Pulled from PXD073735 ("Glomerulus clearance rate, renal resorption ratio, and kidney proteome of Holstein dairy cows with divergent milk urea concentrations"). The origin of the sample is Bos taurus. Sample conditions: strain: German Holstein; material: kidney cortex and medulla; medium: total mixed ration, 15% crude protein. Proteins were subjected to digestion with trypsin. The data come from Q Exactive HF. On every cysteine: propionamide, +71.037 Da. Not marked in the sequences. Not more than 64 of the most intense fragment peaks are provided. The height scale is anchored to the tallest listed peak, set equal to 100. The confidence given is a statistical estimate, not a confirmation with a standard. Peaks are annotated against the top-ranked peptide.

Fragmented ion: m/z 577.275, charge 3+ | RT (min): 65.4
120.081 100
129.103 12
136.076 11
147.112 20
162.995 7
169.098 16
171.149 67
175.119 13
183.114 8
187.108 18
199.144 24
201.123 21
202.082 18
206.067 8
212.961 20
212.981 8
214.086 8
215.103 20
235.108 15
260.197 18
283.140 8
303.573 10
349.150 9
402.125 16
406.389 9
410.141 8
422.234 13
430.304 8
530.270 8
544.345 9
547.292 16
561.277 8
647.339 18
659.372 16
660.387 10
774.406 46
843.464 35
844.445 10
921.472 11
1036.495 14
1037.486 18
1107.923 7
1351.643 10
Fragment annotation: 120.08 imm(F); 171.15 a2; 774.41 y7; 199.14 b2; 147.11 y1; 202.08 SN internal; 260.20 y2; 187.11 VS internal; 547.29 b5; 659.37 y6; 169.10 VS-H2O internal; 402.13 DDNG internal; 1036.50 y9; 129.10 y1-H2O; 921.47 y8; 349.15 SNF internal; 544.35 y5; 430.30 y4; 530.27 b5-NH3; 410.14 FM(+15.99)D internal
Best hit: VVSNFM(+15.99)DFDDNGLLK - 0.99
PTMs: oxidation on M6
Theoretical neutral mass: 1728.8029 Da
Intensity explained: 61%
Bonds covered: 10 of 14